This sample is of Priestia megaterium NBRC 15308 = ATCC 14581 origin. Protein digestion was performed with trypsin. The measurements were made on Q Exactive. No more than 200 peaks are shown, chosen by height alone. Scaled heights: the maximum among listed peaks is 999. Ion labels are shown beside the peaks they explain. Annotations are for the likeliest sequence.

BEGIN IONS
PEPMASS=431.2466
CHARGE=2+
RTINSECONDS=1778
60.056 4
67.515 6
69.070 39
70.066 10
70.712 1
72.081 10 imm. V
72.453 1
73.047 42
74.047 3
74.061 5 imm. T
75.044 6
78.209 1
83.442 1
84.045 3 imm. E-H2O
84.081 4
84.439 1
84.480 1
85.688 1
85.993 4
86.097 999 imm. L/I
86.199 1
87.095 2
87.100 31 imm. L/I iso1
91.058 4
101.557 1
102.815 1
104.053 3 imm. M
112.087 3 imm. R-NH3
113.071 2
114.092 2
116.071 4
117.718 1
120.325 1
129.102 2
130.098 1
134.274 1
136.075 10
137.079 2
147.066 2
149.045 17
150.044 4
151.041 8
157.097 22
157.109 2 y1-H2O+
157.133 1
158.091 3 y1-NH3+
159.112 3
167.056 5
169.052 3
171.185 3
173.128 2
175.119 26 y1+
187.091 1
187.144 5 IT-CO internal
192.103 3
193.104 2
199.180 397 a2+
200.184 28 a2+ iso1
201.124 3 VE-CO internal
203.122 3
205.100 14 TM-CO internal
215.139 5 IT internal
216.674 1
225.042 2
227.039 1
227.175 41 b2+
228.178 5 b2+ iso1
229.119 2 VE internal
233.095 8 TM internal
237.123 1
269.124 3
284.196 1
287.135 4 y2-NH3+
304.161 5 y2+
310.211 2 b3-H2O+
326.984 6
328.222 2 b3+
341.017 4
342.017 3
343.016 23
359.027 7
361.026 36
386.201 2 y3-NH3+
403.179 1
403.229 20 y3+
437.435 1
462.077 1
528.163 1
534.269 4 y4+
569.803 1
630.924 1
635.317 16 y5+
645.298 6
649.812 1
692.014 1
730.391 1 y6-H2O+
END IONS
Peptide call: IITMVER, 95%
Monoisotopic mass: 860.4790 Da
Precursor mass error: -0.4 ppm
Share of listed intensity explained: 83%
Protein match: BrxA/BrxB family bacilliredoxin (BG04_1351, A0A0B6AMA7)
Protein's organism: Priestia megaterium
Neutral mass: 860.479 Da